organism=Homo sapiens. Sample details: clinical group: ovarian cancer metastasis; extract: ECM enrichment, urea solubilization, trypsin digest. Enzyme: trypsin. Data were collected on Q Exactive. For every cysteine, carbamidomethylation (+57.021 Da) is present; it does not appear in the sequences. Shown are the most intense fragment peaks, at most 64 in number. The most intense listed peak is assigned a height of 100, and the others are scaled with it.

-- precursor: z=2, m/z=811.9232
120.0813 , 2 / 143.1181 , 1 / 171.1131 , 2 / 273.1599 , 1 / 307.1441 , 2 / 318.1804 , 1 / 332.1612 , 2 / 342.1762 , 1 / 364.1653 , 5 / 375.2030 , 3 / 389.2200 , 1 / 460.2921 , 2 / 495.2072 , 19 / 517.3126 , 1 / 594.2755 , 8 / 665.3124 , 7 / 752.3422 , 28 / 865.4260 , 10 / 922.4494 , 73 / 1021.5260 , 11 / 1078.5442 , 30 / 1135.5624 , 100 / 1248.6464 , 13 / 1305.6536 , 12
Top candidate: AVFGLGGVGLSAVMGCK (confidence 99%)
Mods: only the fixed ones
Monoisotopic mass: 1621.8320 Da
Intensity explained: 94%
Bond coverage: 14 of 16
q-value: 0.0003
Precursor neutral mass: 1621.832 Da
Termini: one end was not made by the enzyme
Stretches of unproven order: A1-V2, C16-K17
Identified fragments:
120.0813 , 2 <imm F> / 143.1181 , 1 <a2> / 171.1131 , 2 <b2> / 273.1599 , 1 <?> / 307.1441 , 2 <y2> / 318.1804 , 1 <b3> / 332.1612 , 2 <?> / 342.1762 , 1 <?> / 364.1653 , 5 <y3> / 375.2030 , 3 <b4> / 389.2200 , 1 <?> / 460.2921 , 2 <?> / 495.2072 , 19 <y4> / 517.3126 , 1 <?> / 594.2755 , 8 <y5> / 665.3124 , 7 <y6> / 752.3422 , 28 <y7> / 865.4260 , 10 <y8> / 922.4494 , 73 <y9> / 1021.5260 , 11 <y10> / 1078.5442 , 30 <y11> / 1135.5624 , 100 <y12> / 1248.6464 , 13 <y13> / 1305.6536 , 12 <?>